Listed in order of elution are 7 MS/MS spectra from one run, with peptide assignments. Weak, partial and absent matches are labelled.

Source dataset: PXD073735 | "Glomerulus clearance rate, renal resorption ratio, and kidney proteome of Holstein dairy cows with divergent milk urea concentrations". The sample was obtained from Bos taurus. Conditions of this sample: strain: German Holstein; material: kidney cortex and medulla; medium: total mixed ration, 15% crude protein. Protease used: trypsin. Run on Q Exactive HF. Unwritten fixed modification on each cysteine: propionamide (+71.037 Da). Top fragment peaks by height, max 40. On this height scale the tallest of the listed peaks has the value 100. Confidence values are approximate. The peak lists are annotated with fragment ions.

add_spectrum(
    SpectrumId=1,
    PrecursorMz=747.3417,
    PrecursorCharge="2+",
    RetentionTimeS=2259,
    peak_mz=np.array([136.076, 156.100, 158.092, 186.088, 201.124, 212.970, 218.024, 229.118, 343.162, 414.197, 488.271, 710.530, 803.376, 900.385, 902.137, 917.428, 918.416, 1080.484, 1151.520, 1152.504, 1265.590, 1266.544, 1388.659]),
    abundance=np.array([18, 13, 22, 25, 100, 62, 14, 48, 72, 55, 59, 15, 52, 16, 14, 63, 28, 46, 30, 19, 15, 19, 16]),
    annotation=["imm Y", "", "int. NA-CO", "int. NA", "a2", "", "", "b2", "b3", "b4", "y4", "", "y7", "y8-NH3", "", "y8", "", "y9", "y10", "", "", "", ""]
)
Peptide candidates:
1) DINAYNGEEPTE[Methyl]K (highly likely)
PTMs: methylation on E12
Chemical formula: C63H96N16O26
Mass error: +0.5 ppm
Organism: Bos taurus

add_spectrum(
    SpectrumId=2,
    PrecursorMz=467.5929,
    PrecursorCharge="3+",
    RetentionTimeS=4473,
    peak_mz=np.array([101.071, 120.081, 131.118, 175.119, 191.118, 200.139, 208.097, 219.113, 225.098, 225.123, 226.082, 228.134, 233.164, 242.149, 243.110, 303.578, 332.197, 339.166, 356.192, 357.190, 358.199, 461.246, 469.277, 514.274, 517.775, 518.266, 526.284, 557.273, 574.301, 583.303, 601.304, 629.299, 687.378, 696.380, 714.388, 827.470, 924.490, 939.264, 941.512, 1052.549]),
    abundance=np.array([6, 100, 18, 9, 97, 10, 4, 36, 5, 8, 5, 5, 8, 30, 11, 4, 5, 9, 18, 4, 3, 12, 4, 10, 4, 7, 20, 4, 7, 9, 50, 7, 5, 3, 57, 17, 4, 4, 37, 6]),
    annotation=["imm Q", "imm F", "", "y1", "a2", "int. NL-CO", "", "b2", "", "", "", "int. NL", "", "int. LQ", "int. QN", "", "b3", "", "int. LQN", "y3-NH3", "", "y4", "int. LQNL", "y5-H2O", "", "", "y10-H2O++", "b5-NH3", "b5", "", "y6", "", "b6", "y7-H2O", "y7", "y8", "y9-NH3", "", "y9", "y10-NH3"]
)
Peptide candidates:
1) AFLQNLLS[Dehydrated]ASQAR (less likely)
2) AFLQNLLSAS[Dehydrated]QAR (less likely)

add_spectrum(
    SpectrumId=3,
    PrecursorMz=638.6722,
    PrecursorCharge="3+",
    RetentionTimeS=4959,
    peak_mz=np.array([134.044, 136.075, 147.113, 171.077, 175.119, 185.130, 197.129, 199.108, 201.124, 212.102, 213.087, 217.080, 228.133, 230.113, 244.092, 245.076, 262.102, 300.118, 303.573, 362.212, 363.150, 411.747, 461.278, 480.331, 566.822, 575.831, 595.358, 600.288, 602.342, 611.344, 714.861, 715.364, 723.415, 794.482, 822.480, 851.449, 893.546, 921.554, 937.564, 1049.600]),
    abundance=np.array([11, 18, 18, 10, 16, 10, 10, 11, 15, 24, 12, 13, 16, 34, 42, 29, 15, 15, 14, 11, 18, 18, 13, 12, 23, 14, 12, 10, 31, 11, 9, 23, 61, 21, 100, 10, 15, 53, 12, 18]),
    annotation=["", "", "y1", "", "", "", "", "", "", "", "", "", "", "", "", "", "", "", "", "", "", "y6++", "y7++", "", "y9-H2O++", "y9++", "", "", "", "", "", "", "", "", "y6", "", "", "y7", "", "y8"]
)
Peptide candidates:
1) ERATASM[Oxidation]TQVLKCLFK selected as M+1 (about even)

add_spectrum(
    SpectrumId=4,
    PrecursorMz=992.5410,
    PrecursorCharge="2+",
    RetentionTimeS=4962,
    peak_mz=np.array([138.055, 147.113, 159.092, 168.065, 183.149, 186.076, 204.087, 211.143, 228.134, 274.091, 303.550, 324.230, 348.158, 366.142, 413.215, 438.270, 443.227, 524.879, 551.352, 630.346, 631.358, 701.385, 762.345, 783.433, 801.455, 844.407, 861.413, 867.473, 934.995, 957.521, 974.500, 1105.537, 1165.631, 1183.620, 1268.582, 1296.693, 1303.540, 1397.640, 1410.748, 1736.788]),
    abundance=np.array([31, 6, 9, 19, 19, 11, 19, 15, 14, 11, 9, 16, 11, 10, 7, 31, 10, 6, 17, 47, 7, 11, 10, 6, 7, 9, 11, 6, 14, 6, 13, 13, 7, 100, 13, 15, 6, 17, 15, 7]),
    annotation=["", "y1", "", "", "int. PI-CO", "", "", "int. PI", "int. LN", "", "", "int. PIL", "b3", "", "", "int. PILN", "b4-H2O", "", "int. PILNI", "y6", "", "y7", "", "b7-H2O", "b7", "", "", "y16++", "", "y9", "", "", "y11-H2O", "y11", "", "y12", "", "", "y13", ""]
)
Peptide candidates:
1) SYPILNIPEE[Methyl]LAPVATDK (more likely than not)
2) SYPILNIPE[Methyl]ELAPVATDK (less likely)
Organism: Bos taurus

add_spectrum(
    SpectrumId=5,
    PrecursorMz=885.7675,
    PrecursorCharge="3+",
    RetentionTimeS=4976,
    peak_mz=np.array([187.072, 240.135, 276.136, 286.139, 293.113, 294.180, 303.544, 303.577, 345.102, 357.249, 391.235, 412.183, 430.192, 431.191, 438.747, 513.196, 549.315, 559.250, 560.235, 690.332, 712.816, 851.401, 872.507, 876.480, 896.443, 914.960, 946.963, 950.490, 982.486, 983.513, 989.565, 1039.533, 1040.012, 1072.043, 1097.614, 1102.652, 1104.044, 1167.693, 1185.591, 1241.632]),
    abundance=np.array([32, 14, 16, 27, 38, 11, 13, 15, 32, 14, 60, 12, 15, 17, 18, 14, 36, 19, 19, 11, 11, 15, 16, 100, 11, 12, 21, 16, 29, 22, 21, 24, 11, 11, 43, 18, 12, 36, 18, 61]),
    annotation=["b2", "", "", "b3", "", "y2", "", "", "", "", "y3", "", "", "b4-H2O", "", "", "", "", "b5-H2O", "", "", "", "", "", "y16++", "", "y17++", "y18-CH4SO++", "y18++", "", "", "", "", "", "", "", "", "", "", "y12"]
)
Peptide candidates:
1) EGVYELATFQM[Oxidation]KPGGPALWGDPFK selected as M+1 (about even)

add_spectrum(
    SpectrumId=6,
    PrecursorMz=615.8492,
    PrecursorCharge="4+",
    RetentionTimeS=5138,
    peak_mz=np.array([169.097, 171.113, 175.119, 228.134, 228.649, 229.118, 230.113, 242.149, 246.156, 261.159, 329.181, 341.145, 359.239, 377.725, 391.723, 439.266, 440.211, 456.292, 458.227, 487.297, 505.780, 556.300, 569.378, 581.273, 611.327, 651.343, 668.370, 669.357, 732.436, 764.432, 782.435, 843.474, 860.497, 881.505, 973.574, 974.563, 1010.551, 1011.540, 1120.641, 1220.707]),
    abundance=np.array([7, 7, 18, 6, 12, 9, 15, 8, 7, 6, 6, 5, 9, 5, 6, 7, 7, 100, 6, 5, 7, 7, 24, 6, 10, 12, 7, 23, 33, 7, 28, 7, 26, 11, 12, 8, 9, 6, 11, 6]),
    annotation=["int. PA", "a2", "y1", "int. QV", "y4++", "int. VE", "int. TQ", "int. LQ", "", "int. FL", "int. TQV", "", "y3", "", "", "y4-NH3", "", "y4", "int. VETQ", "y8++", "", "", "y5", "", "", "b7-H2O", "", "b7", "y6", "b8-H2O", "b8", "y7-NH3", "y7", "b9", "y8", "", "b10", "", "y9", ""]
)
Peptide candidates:
1) TPLTAQGIVETQVFLQYLPAIR selected as M+2 (almost certain)
PTMs: none
Chemical formula: C114H184N28O32
Organism: Bos taurus

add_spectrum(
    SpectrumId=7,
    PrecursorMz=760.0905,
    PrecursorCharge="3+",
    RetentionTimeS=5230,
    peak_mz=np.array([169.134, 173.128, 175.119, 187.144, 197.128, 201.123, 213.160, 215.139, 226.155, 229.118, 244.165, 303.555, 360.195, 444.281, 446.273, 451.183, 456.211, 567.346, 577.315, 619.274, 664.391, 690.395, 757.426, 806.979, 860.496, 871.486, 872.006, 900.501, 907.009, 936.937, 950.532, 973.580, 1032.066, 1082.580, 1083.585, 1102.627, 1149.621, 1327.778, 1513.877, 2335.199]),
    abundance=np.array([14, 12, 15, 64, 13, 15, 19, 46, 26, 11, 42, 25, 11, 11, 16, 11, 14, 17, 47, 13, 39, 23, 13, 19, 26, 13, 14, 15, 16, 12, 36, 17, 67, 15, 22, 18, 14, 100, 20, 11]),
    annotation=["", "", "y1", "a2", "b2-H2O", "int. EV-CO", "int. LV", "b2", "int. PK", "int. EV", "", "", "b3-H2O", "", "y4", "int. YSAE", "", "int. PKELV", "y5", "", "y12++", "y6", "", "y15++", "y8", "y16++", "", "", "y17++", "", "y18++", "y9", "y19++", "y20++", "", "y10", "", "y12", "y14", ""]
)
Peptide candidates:
1) LTYSAEVSVPKELVALMSAIR selected as M+1 (almost certain)
PTMs: none
Chemical formula: C102H173N25O31S
Organism: Bos taurus